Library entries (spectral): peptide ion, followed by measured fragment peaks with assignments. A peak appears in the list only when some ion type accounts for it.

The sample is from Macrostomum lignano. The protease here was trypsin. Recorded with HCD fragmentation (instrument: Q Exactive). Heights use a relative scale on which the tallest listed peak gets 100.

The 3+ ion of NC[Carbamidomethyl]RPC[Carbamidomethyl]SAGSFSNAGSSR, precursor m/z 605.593
112.087 12 immonium R-NH3
120.081 100 immonium F
133.043 20 immonium C(cam)
158.092 16 y_1-NH3
175.119 45 y_1
406.204 48 y_4
431.182 12 b_3
477.242 42 y_5
591.284 32 y_6
661.288 15 y_7-NH3
678.316 60 y_7
775.295 11 b_6
825.385 17 y_8
846.335 11 b_7
903.354 13 b_8
969.438 17 y_10
972.375 12 b_9-H2O
990.384 14 b_9
How sure: near certain, 99%

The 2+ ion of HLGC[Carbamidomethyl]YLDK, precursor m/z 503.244
110.072 100 immonium H
129.102 31 y_1-H2O
130.086 24 y_1-NH3
133.043 4 immonium C(cam)
136.076 25 immonium Y
147.113 23 y_1
218.059 7 int. GC[Carbamidomethyl]
223.155 44 a_2
244.129 3 y_2-H2O
251.150 38 b_2
262.140 19 y_2
290.161 3 b_3-H2O
331.143 4 int. LGC[Carbamidomethyl]
375.223 7 y_3
381.122 9 int. GC[Carbamidomethyl]Y
468.202 8 b_4
538.286 3 y_4
603.271 3 a_5
631.266 7 b_5
744.346 3 b_6
755.339 16 y_6
859.379 3 b_7
868.425 8 y_7
How sure: near certain, 99%

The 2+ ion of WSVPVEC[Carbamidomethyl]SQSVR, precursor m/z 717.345
101.071 3 immonium Q
159.092 26 immonium W
169.133 31 int. VP-CO
175.119 9 y_1
197.128 18 int. VP
246.123 7 a_2
256.108 57 b_2-H2O
274.118 23 b_2
274.187 1 y_2
290.080 1 int. EC[Carbamidomethyl]
326.170 6 int. PVE
355.176 18 b_3-H2O
361.219 3 y_3
373.185 2 b_3
486.200 2 int. PVEC[Carbamidomethyl]
489.277 2 y_4
522.248 1 y_9-H2O^2+
531.255 26 y_9^2+
576.309 6 y_5
580.788 4 y_10^2+
736.339 15 y_6
847.372 2 y_7-H2O
865.382 31 y_7
964.451 14 y_8
1043.492 2 y_9-H2O
1044.476 3 y_9-NH3
1061.503 100 y_9
1160.570 5 y_10
1247.603 7 y_11
How sure: near certain, 99%